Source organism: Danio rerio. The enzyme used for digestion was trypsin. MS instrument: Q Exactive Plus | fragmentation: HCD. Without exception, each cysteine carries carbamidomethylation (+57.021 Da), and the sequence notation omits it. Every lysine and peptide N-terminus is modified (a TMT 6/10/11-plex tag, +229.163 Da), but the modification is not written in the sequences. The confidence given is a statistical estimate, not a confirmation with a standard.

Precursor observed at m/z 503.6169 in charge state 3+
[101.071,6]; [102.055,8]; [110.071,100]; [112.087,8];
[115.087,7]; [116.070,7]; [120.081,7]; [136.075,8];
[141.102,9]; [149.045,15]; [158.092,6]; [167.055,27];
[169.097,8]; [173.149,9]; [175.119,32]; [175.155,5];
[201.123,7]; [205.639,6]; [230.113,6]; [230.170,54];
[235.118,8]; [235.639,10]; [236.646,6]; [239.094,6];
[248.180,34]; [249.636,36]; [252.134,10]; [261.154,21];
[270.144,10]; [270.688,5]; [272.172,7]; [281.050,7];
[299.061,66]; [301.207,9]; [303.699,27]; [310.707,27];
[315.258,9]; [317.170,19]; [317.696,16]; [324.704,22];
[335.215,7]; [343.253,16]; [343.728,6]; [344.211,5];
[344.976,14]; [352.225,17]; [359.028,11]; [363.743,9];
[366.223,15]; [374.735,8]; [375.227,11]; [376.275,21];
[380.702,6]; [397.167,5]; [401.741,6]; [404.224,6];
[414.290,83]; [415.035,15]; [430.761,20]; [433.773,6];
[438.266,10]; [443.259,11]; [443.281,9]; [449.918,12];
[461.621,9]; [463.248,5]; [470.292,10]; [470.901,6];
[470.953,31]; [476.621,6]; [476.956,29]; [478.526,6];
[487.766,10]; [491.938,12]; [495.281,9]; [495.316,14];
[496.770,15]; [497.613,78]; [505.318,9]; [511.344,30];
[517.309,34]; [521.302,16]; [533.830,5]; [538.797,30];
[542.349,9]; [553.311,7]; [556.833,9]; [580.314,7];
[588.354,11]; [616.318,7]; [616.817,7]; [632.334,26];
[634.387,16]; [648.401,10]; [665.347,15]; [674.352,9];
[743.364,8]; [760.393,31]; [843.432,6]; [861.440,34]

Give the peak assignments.
175.119 [y1 +R], 404.224 [y3 +QT], 517.309 [y4 +L], 632.334 [y5 +D], 760.393 [y6 +Q], 380.702 [y6++], 861.440 [y7 +T], 343.253 [b1 +I], 414.290 [b2 +A], 511.344 [b3 +P], 648.401 [b4 +H], 324.704 [b4++], 375.227 [b5++ +T], 496.770 [b7++ +QD], 553.311 [b8++ +L], 158.092 [y1-NH3], 743.364 [y6-NH3], 843.432 [y7-H2O], 366.223 [b5-H2O++], 487.766 [b7-H2O++], 315.258 [a1], 497.613 [precursor-H2O+++], 101.071 [Q immonium], 110.071 [H immonium], 112.087 [R-NH3 immonium], 230.170 [intact tag]

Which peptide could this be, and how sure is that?
IAPHTQDLQTR
Match confidence: almost certain
Lower-ranked matches: none

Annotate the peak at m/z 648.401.
The identity of the m/z 648.401 peak is b4: the first 4 residues (IAPH), charge 1+.

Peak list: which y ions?
y1, y3, y4, y5, y6 and y7.

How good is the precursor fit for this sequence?
The calculated m/z comes out at 503.6176, for an error of -1.4 ppm.